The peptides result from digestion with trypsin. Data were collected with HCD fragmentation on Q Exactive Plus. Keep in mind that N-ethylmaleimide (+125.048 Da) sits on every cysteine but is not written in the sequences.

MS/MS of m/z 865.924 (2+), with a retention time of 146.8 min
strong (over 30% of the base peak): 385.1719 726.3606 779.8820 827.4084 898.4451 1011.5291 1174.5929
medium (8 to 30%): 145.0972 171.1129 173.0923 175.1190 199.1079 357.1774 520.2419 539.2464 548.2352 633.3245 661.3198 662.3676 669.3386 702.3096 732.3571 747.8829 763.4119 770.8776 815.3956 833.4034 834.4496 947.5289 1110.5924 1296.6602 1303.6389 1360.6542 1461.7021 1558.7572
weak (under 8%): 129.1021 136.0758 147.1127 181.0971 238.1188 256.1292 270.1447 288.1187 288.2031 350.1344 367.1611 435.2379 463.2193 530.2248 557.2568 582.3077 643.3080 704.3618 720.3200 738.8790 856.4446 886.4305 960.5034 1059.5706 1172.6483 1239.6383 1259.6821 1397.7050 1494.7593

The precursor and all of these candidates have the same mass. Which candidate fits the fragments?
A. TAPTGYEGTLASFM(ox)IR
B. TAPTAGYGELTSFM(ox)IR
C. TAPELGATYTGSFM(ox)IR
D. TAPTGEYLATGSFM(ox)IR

Option: D; peptide: TAPTGEYLATGSFM(ox)IR.

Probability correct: 99%
Assignments:
* 175.1190 = y1
* 288.2031 = y2
* 435.2379 = y3
* 582.3077 = y4
* 669.3386 = y5
* 726.3606 = y6
* 827.4084 = y7
* 898.4451 = y8
* 1011.5291 = y9
* 1174.5929 = y10
* 1303.6389 = y11
* 1360.6542 = y12
* 1461.7021 = y13
* 1558.7572 = y14
* 779.8820 = y14²⁺
* 815.3956 = y15²⁺
* 173.0923 = b2
* 270.1447 = b3
* 557.2568 = b6
* 720.3200 = b7
* 833.4034 = b8
* 763.4119 = y7-CH4SO
* 834.4496 = y8-CH4SO
* 947.5289 = y9-CH4SO
* 1110.5924 = y10-CH4SO
* 1239.6383 = y11-CH4SO
* 1296.6602 = y12-CH4SO
* 1397.7050 = y13-CH4SO
* 1494.7593 = y14-CH4SO
* 747.8829 = y14-CH4SO²⁺
* 770.8776 = y14-H2O²⁺
* 539.2464 = b6-H2O
* 702.3096 = b7-H2O
* 886.4305 = b9-H2O
* 145.0972 = a2
* 171.1129 = internal-PT-CO
* 181.0971 = internal-PT-H2O
* 199.1079 = internal-PT
* 238.1188 = internal-PTG-H2O
* 256.1292 = internal-PTG
* 288.1187 = internal-TGE
* 350.1344 = internal-GEY
* 385.1719 = internal-PTGE
* 463.2193 = internal-GEYL
* 548.2352 = internal-PTGEY
* 661.3198 = internal-PTGEYL
* 136.0758 = Y immonium